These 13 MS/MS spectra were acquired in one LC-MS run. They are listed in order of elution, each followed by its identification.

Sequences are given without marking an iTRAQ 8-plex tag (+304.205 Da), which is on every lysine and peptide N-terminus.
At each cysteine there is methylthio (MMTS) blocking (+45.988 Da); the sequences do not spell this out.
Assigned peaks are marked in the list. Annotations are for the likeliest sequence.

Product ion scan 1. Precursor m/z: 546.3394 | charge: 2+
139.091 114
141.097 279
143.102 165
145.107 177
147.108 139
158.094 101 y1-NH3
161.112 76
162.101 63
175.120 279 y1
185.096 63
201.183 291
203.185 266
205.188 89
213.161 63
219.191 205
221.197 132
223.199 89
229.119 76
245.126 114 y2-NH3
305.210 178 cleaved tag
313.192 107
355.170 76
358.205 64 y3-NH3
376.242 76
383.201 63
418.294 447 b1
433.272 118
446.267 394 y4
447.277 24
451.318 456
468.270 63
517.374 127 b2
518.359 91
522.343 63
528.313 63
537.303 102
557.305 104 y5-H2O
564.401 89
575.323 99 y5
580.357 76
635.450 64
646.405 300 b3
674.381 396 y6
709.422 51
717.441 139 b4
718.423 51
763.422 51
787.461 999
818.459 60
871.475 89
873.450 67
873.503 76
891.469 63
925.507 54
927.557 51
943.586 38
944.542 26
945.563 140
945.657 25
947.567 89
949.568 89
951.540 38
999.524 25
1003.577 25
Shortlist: {"LVEAISR": "95%"}
Elemental formula: C41[13C]7H86N13[15N]O14
Intensity explained: 32%
Bond coverage: 5 of 6
Protein: Cytoplasmic dynein 1 heavy chain 1 (DYNC1H1, Q14204)
Location: 380-386

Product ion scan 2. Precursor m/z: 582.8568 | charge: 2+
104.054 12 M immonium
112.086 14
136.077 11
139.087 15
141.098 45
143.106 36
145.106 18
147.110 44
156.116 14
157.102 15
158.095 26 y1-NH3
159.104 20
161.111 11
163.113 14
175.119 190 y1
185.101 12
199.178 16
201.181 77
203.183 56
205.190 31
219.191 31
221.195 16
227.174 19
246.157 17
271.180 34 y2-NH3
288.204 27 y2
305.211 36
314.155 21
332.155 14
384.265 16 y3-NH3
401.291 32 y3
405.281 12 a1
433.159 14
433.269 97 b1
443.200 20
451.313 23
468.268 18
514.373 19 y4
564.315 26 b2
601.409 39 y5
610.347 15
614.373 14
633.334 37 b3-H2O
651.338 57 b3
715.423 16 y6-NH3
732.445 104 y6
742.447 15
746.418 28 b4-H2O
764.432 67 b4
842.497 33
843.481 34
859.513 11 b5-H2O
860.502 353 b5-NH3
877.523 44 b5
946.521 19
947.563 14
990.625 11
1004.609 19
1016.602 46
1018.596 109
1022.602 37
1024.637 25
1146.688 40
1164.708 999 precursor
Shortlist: {"QMSLLLR": "99%"}
Elemental formula: C44[13C]7H93N14[15N]O13S
Intensity explained: 67%
Bond coverage: 6 of 6
Protein: ATP synthase F(1) complex subunit alpha, mitochondrial (ATP5F1A, P25705)
Location: 323-329

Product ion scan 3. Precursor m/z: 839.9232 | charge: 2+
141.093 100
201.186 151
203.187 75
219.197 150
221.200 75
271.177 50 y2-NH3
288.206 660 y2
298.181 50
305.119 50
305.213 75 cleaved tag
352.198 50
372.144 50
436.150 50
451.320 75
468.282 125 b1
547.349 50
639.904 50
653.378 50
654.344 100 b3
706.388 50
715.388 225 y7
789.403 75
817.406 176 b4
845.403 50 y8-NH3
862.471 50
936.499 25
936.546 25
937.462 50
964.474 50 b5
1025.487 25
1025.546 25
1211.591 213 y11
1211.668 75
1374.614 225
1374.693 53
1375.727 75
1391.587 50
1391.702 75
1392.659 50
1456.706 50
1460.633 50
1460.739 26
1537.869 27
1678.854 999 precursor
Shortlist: {"YGEYFPGTGDLR": "90%"}
Elemental formula: C70[13C]7H111N18[15N]O23
Intensity explained: 56%
Bond coverage: 5 of 11

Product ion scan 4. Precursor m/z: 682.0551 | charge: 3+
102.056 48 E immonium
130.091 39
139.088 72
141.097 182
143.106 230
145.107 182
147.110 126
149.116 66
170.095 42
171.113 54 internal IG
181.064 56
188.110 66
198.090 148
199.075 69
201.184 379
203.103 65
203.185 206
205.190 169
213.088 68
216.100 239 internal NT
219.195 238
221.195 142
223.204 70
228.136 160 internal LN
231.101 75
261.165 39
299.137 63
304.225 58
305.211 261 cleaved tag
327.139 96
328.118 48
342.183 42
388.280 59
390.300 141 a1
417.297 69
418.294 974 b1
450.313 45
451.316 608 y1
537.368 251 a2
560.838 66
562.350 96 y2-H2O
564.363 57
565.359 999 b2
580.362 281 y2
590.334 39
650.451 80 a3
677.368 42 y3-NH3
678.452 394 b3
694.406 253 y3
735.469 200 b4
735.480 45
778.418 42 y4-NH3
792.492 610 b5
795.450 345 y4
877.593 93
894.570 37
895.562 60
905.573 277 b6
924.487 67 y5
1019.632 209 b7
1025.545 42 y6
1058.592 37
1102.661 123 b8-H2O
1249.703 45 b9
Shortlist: {"LFIGGLNTETNEK": "99%"}
Elemental formula: C77[13C]14H150N22[15N]2O28
Intensity explained: 65%
Bond coverage: 12 of 12

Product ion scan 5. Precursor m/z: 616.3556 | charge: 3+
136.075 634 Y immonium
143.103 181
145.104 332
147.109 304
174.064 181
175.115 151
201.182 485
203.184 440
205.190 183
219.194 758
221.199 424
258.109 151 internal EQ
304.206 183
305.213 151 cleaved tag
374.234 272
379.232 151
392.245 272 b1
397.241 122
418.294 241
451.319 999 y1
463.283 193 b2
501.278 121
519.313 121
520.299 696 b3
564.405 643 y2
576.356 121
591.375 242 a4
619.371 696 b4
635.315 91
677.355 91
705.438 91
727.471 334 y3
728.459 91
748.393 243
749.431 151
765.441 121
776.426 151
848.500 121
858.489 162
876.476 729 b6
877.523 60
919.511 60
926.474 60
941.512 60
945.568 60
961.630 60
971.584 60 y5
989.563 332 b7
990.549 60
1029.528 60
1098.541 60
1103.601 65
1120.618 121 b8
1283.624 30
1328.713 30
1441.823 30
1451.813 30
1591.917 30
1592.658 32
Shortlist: {"SAGVEQLMYIK": "99%"}
Elemental formula: C69[13C]14H139N19[15N]2O23S
Intensity explained: 48%
Bond coverage: 9 of 10
Protein: Protein FAM50A (FAM50A, Q14320)
Location: 243-253

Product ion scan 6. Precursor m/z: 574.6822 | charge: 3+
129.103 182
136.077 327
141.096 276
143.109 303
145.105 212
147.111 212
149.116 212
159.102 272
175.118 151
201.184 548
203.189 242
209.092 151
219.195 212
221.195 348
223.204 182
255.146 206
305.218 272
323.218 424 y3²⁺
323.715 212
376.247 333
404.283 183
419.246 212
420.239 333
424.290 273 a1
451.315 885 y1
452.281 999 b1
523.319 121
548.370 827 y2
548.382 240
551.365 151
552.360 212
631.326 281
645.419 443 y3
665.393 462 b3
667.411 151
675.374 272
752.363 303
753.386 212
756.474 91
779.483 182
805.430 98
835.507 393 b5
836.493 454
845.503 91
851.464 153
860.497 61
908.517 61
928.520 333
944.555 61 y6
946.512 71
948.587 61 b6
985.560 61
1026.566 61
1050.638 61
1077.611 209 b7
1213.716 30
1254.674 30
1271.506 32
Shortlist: {"FVNLGIEPPK": "99%"}
Elemental formula: C67[13C]14H132N18[15N]2O20
Intensity explained: 35%
Bond coverage: 8 of 9
Protein: 26S proteasome regulatory subunit 7 (PSMC2, P35998)
Location: 201-210

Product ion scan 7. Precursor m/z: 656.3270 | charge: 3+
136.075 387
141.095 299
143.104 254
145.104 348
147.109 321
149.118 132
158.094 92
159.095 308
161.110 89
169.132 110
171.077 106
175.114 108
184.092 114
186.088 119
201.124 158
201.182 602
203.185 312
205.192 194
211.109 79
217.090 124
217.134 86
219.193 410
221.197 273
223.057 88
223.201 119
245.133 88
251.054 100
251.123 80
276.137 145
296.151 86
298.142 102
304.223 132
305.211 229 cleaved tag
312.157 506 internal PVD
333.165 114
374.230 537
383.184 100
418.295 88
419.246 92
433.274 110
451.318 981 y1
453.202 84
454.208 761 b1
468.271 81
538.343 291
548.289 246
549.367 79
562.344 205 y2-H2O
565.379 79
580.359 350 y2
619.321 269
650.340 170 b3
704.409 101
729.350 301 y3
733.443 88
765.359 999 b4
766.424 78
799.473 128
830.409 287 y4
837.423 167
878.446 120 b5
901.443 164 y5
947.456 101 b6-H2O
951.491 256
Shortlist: {"CPVDLSTATCEK": "99%"}
Elemental formula: C67[13C]14H139N19[15N]2O26S4
Intensity explained: 37%
Bond coverage: 9 of 11
Protein: Integrin alpha-2 (ITGA2, P17301)
Location: 83-94

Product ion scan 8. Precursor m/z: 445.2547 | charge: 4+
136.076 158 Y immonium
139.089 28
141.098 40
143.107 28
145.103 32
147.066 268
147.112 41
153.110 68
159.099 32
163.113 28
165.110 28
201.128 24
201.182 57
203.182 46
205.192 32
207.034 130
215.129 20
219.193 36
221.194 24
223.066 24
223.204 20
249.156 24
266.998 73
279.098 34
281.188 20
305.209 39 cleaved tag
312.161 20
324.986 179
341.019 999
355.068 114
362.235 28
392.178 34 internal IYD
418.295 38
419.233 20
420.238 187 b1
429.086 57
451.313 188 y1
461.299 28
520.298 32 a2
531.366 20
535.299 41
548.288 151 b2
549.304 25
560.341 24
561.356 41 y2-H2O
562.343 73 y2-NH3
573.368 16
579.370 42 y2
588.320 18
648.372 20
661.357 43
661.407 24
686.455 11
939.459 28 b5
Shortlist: {"DQIYDIFQK": "99%"}
Elemental formula: C68[13C]14H128N18[15N]2O23
Intensity explained: 25%
Bond coverage: 5 of 8
Protein: Eukaryotic initiation factor 4A-I (EIF4A1, P60842)
Location: 194-202

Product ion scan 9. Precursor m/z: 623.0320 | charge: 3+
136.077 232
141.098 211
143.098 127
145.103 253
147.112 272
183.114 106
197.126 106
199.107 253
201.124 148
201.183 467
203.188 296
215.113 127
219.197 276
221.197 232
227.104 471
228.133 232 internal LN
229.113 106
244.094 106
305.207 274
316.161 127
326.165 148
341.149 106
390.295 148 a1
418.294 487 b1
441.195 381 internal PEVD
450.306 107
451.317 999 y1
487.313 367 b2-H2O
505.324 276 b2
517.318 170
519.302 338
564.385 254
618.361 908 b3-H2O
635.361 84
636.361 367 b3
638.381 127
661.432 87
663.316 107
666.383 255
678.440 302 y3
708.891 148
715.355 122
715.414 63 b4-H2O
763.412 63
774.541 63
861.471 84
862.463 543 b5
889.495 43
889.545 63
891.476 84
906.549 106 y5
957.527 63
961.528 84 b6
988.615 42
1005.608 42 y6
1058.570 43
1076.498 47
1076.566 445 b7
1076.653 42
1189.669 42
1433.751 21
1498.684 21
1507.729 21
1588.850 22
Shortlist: {"ISMPEVDLNLK": "99%"}
Elemental formula: C69[13C]14H143N19[15N]2O24S
Intensity explained: 45%
Bond coverage: 8 of 10
Protein: Neuroblast differentiation-associated protein AHNAK (AHNAK, Q09666)

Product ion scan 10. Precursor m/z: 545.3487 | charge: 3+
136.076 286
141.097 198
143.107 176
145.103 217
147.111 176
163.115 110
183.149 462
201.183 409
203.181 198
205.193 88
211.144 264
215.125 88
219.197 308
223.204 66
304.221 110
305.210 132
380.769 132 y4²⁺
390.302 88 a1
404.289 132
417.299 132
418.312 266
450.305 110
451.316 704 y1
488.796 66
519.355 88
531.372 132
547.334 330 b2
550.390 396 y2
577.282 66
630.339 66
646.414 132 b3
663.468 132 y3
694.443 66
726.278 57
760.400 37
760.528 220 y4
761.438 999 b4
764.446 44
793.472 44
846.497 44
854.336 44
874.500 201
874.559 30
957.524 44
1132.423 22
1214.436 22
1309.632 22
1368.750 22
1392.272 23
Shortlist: {"LEVDIPLVK": "99%"}
Elemental formula: C62[13C]14H132N16[15N]2O20
Intensity explained: 38%
Bond coverage: 7 of 8
Protein: Eukaryotic translation initiation factor 4 gamma 2 (EIF4G2, P78344)
Location: 632-640

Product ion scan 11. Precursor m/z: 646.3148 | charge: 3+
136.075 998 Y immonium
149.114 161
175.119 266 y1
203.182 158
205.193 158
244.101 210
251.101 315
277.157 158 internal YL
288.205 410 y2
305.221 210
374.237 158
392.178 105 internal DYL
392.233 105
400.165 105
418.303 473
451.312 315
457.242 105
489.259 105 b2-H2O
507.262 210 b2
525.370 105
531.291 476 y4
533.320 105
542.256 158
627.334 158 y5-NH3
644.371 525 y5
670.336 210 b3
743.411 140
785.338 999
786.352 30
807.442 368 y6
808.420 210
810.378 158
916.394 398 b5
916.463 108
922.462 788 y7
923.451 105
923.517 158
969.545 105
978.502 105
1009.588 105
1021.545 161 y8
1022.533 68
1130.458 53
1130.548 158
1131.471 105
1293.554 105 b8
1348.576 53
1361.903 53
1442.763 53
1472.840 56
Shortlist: {"SDYDMVDYLNELR": "99%"}
Elemental formula: C77[13C]7H129N20[15N]O29S
Intensity explained: 49%
Bond coverage: 9 of 12
Protein: Importin subunit beta-1 (KPNB1, Q14974)
Location: 750-762

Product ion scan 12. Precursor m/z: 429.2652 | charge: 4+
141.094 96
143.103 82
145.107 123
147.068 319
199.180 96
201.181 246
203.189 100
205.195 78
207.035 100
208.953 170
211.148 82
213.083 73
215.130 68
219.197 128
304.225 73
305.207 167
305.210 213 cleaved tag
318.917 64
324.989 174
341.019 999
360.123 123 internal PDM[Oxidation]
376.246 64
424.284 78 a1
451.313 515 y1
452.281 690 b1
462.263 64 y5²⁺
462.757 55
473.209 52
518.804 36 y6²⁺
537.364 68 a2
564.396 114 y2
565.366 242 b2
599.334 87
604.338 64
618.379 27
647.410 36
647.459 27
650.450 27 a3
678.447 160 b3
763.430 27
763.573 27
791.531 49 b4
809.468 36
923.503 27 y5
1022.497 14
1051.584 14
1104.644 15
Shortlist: {"FLILPDM[Oxidation]LK": "99%"}
Elemental formula: C67[13C]14H136N16[15N]2O19S
Intensity explained: 39%
Bond coverage: 6 of 8
Protein: Small nuclear ribonucleoprotein Sm D3 (SNRPD3, P62318)
Location: 70-78

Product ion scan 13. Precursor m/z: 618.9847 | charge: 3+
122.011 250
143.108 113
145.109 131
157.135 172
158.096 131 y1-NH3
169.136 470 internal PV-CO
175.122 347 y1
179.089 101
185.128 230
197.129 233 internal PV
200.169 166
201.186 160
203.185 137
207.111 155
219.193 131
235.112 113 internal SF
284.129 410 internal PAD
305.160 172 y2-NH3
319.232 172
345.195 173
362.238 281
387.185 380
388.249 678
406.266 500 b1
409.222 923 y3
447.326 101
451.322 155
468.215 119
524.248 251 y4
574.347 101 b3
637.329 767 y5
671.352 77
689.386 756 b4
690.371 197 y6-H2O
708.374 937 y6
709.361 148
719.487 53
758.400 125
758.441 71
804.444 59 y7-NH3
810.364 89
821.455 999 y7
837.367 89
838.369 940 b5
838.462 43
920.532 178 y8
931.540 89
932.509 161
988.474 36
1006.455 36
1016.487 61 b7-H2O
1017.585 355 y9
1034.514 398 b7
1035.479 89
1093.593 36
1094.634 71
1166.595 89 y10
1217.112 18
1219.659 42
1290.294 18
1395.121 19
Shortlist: {"TPADCPVIAIDSFR": "99%"}
Elemental formula: C74[13C]7H131N20[15N]O24S2
Intensity explained: 65%
Bond coverage: 11 of 13
Protein: Endoplasmic reticulum resident protein 44 (ERP44, Q9BS26)
Location: 314-327

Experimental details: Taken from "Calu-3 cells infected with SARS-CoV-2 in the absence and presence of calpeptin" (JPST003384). Organism: Homo sapiens. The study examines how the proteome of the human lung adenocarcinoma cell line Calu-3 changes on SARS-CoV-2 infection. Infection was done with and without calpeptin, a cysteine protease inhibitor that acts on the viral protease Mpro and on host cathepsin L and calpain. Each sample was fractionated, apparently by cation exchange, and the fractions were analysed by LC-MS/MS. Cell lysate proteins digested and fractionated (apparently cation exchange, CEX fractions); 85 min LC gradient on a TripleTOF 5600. Sample details: strain: Calu-3; material: cells. The peptides result from digestion with trypsin. Acquisition instrument: TripleTOF 5600.